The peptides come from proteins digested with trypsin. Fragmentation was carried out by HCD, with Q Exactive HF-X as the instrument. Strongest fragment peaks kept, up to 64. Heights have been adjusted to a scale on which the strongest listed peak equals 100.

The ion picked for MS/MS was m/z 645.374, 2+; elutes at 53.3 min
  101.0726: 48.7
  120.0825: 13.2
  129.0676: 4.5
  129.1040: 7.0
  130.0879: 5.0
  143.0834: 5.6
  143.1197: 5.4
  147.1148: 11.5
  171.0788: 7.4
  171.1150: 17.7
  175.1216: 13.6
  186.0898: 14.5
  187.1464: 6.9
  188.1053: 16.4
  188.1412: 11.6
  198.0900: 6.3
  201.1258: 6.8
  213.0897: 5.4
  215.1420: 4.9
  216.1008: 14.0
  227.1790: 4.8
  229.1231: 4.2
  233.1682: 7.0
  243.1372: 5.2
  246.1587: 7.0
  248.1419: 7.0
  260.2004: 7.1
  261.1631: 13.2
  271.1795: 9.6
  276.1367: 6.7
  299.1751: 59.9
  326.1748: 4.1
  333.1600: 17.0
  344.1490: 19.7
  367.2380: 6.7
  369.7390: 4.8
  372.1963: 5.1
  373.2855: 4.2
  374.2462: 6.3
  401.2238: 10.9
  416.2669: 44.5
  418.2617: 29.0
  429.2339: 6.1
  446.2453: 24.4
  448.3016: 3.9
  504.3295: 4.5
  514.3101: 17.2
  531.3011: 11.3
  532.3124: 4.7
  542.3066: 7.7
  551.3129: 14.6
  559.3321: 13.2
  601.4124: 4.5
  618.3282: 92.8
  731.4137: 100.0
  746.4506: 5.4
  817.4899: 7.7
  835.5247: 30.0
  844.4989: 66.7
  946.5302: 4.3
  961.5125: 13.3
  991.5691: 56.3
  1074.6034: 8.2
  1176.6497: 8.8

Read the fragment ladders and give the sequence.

In neutral form, the 2+ precursor at m/z 645.374 has a mass of 1288.733 Da.

Series: y; read from: C-terminus; start: water plus a proton (19.018):
y1 175.1216: +156.1038 = R
y2 246.1587: +71.0371 = A
y4 416.2669: +170.1082 = a mass that would fit A + V, or G + L/I
y6 618.3282: +202.0613 = a mass that would fit A + M, or C + V, or D + S
y7 731.4137: +113.0855 = L/I
y8 844.4989: +113.0852 = L/I
y9 991.5691: +147.0702 = F
y11 1176.6497: +185.0806 = a mass that would fit A + N, or G + Q
Beyond the last y ion, up to the whole peptide (MH+): 113.09 = L/I

b ions: N-terminus first, starting mass one proton (1.007):
b2 171.1150: +170.1077 = a mass that would fit A + V, or G + L/I
b3 299.1751: +128.0601 = Q
b4 446.2453: +147.0702 = F
b5 559.3321: +113.0868 = L/I

Given the precursor mass, the b ion at 171.1150 and the y ion at 1176.6497 break bonds that are 57.02 apart: G

Together the steps give LGQFLL<202.0613><170.1082>AR, with each open stretch written as its mass. L = Leu or Ile.

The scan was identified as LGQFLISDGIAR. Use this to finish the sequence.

202.0613 Da is SD, whose residues add up to 202.059.
170.1082 Da is GI, whose residues add up to 170.106.
Calculated mass 1288.714 Da; observed 1288.733 Da.

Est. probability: 0.99
Explained peaks:
Imm-Q	101.0726
Imm-F	120.0825
a2	143.1197
b2	171.1150
y1	175.1216
internal GQ	186.0898
internal IS	201.1258
internal LI	227.1790
internal FL-CO	233.1682
y2	246.1587
internal QF-CO	248.1419
internal FL	261.1631
a3	271.1795
internal QF	276.1367
b3	299.1751
internal GQF	333.1600
internal FLI	374.2462
y4	416.2669
b4	446.2453
b5-NH3	542.3066
y10-H2O++	551.3129
b5	559.3321
y6	618.3282
y7	731.4137
y8	844.4989
y9	991.5691
y11	1176.6497